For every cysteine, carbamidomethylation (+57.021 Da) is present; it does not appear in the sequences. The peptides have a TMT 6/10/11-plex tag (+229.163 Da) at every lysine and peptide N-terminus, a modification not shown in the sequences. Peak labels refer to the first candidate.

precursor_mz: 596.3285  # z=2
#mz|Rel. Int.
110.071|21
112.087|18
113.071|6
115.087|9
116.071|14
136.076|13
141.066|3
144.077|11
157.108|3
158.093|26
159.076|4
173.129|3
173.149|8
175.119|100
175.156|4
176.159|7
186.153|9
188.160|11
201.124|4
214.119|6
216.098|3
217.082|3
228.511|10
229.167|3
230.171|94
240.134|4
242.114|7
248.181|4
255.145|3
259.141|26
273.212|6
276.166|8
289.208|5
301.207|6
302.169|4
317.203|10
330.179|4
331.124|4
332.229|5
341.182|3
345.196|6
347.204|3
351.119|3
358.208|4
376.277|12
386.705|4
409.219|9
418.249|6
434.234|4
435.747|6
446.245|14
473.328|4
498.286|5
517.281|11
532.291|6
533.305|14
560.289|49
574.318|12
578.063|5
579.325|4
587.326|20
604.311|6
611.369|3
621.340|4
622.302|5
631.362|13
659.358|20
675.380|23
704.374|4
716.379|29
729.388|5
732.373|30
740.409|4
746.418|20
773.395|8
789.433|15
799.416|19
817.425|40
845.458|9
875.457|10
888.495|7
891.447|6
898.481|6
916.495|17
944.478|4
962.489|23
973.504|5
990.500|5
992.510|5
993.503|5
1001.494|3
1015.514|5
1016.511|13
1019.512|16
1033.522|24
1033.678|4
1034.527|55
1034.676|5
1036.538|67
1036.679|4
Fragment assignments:
112.087,imm. R-NH3
157.108,y1-H2O
158.093,y1-NH3
175.119,y1
230.171,intact tag
259.141,y2-NH3
273.212,a1
276.166,y2
301.207,b1
330.179,y3-NH3
331.124,int. DSQ
347.204,y3
386.705,y7-H2O^2
517.281,b3
587.326,precursor-H2O^2
604.311,b4
675.380,y6
704.374,a5
732.373,b5
845.458,b6
888.495,a7
891.447,y8
898.481,b7-H2O
916.495,b7
Possible identities:
#1 ATDSQLATR (90%)
Mods: only the fixed ones | Molecular formula: C46[13C]4H87N14[15N]O18 | Calculated mass: 1190.6458 Da | Precursor error: -2.8 ppm | Share of listed intensity explained: 36% | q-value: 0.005 | Source protein: V-type proton ATPase subunit H (VMA13, P41807) | Position in protein: 221-229 | Residues whose order the peaks leave open: T2-D3
Likely also present: SENVGTVTR [z=2] - b2 446.245, y5 533.305, b3 560.289, b4 659.358, b5 716.379, y7 746.418, b6 817.425, y8 875.457

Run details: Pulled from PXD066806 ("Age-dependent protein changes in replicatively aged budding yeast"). The sample material stems from Saccharomyces cerevisiae. Protease for the digest: trypsin. Which instrument? Q Exactive.